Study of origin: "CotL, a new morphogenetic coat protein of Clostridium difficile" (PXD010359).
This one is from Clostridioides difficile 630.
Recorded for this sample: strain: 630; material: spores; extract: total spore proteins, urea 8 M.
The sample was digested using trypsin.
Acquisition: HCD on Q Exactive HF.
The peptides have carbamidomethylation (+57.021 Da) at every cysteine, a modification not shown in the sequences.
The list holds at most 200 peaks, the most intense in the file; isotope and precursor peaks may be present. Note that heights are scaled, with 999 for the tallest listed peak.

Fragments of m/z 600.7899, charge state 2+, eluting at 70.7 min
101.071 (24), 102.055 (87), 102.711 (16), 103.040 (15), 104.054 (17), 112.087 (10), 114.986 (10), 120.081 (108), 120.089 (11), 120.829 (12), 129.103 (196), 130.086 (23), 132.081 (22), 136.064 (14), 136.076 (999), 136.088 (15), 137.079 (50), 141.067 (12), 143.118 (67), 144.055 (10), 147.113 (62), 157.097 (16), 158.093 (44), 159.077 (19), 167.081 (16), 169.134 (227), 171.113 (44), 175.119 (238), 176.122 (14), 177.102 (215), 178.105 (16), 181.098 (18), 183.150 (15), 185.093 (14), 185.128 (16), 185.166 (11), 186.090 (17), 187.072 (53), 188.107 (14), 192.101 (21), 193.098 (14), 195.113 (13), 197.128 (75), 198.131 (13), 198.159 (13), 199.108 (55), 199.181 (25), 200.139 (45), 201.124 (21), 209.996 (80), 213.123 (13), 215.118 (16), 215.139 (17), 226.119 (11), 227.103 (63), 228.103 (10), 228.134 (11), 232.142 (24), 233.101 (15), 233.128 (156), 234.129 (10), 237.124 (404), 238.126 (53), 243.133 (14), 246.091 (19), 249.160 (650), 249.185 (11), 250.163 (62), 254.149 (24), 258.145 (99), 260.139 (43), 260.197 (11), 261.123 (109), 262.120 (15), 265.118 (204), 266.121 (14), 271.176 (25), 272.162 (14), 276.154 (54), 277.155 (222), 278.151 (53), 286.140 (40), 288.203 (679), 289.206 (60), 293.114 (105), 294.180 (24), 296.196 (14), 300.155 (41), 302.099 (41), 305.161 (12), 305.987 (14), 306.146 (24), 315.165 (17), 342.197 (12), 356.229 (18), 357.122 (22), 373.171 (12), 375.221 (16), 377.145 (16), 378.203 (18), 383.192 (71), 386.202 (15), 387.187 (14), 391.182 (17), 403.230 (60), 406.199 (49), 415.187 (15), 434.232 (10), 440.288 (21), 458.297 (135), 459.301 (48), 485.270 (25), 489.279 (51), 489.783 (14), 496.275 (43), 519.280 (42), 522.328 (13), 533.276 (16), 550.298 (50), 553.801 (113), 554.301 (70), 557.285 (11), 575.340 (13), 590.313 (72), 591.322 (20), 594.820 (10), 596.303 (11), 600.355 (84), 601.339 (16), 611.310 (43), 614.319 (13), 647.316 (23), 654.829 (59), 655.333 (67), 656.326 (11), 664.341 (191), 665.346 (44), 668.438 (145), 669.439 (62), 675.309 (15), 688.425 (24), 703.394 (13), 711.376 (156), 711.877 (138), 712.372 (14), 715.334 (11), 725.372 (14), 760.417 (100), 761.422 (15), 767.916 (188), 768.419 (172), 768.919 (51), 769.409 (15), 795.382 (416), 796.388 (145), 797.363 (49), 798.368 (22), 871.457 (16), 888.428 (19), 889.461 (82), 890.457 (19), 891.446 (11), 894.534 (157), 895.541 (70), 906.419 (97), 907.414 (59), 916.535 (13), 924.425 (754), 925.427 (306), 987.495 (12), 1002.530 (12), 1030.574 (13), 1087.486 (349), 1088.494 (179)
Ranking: {"IYEMNFDLR": "99%"}
Explained intensity: 52%
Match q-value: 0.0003
Protein: uroporphyrinogen-III C-methyltransferase (cobA + hemD, Q180R8)
Observed mass: 1199.565 Da
Residues whose order the peaks leave open: none
Fragment ions: 175.119 = y1, 288.203 = y2, 403.230 = y3, 550.298 = y4, 664.341 = y5, 795.382 = y6, 924.425 = y7, 1087.486 = y8, 277.155 = b2, 406.199 = b3, 158.093 = y1-17, 271.176 = y2-17, 386.202 = y3-17, 533.276 = y4-17, 647.316 = y5-17, 906.419 = y7-18, 249.160 = a2, 378.203 = a3, 246.091 = int(MN), 262.120 = int(NF), 265.118 = int(YE-28), 293.114 = int(YE), 377.145 = int(NFD), 102.055 = imm(E), 104.054 = imm(M), 112.087 = imm(R-17), 120.081 = imm(F), 136.076 = imm(Y), 137.079 = imm(Y)+i, 176.122 = y1+i, 250.163 = a2+i, 266.121 = int(YE-28)+i, 289.206 = y2+i, 665.346 = y5+i, 796.388 = y6+i, 907.414 = y7-18+i, 925.427 = y7+i, 1088.494 = y8+i